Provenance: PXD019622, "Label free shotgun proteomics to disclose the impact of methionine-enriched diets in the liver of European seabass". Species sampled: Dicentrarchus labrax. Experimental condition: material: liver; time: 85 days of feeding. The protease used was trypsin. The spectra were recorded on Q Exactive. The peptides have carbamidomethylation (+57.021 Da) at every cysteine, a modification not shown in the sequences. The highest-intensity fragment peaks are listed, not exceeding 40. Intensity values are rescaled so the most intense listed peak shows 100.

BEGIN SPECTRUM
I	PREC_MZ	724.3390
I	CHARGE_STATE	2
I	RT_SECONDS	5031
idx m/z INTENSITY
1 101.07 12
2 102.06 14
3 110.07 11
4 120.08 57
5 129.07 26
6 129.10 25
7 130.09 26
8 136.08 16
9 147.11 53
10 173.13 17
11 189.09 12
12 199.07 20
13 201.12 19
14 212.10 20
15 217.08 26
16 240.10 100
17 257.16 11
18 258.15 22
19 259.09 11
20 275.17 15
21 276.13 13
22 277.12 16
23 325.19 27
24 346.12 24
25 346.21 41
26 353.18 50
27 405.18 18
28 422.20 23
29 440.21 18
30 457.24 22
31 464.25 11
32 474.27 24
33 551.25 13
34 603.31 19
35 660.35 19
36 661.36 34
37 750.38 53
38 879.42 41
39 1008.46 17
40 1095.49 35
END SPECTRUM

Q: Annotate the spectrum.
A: [(147.11, "y1 +K"), (275.17, "y2 +Q"), (346.21, "y3 +A"), (474.27, "y4 +Q"), (603.31, "y5 +E"), (750.38, "y6 +F"), (879.42, "y7 +E"), (1008.46, "y8 +E"), (1095.49, "y9 +S"), (240.10, "b2 +(pyro)-QQ"), (353.18, "b3 +L"), (440.21, "b4 +S"), (129.10, "y1-H2O"), (130.09, "y1-NH3"), (257.16, "y2-H2O"), (258.15, "y2-NH3"), (457.24, "y4-NH3"), (422.20, "b4-H2O"), (551.25, "b5-H2O"), (212.10, "a2"), (325.19, "a3"), (173.13, "int LS-CO"), (189.09, "int SE-CO"), (199.07, "int SE-H2O"), (201.12, "int LS"), (217.08, "int SE"), (259.09, "int EE"), (277.12, "int EF"), (346.12, "int SEE"), (405.18, "int FEQ"), (101.07, "imm. Q"), (102.06, "imm. E"), (120.08, "imm. F")]

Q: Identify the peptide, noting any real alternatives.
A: (pyro)-QQLSEEFEQAQK
Confidence in the match: confident

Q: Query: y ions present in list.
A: y1, y2, y3, y4, y5, y6, y7, y8 and y9.

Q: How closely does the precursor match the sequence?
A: The computed m/z is 724.3386; the error is therefore +0.5 ppm.

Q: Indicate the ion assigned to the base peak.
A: That peak, m/z 240.10, is b2: the first 2 residues (QQ), charge 1+.

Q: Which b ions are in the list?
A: b2, b3 and b4.